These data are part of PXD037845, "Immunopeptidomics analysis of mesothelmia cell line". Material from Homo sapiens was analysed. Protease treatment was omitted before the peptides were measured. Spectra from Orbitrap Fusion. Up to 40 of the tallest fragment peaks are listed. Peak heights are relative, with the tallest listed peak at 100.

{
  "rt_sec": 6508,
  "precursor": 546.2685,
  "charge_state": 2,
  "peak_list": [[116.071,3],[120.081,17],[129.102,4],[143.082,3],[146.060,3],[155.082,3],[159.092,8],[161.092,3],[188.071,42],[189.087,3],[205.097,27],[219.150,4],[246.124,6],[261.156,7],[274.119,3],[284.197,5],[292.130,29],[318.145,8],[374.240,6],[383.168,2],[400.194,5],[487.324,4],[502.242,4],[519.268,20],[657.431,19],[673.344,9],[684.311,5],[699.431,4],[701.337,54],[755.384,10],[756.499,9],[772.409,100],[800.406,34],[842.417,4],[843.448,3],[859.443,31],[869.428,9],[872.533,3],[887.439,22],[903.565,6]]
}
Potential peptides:
- RENFPGVSW	very high, 99%
Calculated mass: 1090.5196 Da
Mass error: +2.6 ppm
Share of listed intensity explained: 66%
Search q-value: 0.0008
Taxon: Homo sapiens
Order not shown by the fragments: R1-N3, F4-G6
Assigned peaks: 120.081 F immonium, 159.092 W immonium, 205.097 y1, 274.119 y2-H2O, 292.130 y2, 383.168 b3-NH3, 400.194 b3, 673.344 a6, 684.311 b6-NH3, 701.337 b6, 772.409 a7, 800.406 b7, 859.443 a8, 869.428 b8-H2O, 887.439 b8